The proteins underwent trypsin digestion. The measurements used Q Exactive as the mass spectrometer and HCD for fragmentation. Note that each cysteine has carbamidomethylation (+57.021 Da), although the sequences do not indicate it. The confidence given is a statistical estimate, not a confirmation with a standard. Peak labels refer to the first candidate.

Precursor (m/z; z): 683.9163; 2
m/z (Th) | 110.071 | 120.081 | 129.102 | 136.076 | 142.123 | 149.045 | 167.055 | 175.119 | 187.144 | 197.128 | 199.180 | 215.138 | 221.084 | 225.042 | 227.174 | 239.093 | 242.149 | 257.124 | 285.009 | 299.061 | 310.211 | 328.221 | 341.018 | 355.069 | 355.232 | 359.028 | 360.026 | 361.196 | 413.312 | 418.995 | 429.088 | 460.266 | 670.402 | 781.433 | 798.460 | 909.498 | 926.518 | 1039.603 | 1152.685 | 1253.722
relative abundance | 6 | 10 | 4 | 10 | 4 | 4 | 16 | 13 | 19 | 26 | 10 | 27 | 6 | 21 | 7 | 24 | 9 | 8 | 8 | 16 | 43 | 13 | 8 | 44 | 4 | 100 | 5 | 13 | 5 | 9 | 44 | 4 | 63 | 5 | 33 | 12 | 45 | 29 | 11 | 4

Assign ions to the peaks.
175.12 = y(1) +R | 361.20 = y(2) +W | 460.27 = y(3) +V | 670.40 = y(5) +PL | 798.46 = y(6) +Q | 926.52 = y(7) +Q | 1039.60 = y(8) +L | 1152.69 = y(9) +L | 1253.72 = y(10) +T | 215.14 = b(2) +IT | 328.22 = b(3) +L | 781.43 = y(6)-NH3 | 909.50 = y(7)-NH3 | 197.13 = b(2)-H2O | 310.21 = b(3)-H2O | 187.14 = a(2) | 199.18 = int LL-CO | 227.17 = int LL | 242.15 = int LQ | 257.12 = int QQ | 355.23 = int LLQ

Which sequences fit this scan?
ITLLQQPLVWR
Match confidence: 99%

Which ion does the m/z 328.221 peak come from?
At m/z 328.221: b(3), corresponding to the first 3 residues (ITL), charge 1+.

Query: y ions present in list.
y1, y2, y3, y5, y6, y7, y8, y9 and y10.